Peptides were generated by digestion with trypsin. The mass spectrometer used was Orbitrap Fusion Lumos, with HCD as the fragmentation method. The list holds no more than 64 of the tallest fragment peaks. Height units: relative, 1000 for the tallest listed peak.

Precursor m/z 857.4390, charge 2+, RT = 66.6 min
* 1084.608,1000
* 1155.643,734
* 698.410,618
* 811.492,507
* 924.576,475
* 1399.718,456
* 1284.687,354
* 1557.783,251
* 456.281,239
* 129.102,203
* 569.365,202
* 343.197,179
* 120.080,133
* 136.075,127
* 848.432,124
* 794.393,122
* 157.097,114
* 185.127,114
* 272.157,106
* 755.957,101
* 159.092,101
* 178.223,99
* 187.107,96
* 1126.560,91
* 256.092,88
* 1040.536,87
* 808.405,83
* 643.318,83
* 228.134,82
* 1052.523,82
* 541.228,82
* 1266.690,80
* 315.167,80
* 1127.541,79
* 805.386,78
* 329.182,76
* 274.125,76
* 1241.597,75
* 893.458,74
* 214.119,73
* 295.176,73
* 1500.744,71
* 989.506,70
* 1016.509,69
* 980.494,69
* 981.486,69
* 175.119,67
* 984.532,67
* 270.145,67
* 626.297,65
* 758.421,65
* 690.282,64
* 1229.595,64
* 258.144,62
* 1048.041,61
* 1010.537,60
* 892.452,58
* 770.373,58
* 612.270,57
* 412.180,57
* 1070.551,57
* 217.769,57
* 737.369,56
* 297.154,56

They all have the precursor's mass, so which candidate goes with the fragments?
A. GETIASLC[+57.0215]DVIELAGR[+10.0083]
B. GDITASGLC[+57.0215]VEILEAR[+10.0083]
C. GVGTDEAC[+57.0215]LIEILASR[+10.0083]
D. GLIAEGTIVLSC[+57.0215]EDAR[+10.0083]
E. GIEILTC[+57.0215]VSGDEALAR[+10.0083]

C fits best. For the b and y ions, the match counts are 1 for A, 1 for B, 16 for C, 1 for D and 1 for E.

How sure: near certain, 99%
What each peak is:
y9: 1084.608
y10: 1155.643
y6: 698.410
y7: 811.492
y8: 924.576
y12: 1399.718
y11: 1284.687
y14: 1557.783
y4: 456.281
a2: 129.102
y5: 569.365
y3: 343.197
parent-H2O++: 848.432
b2: 157.097
y1: 185.127
y2: 272.157
b6-H2O: 541.228
b4: 315.167
b3: 214.119
internal-VGT: 258.144
b5-H2O: 412.180
b4-H2O: 297.154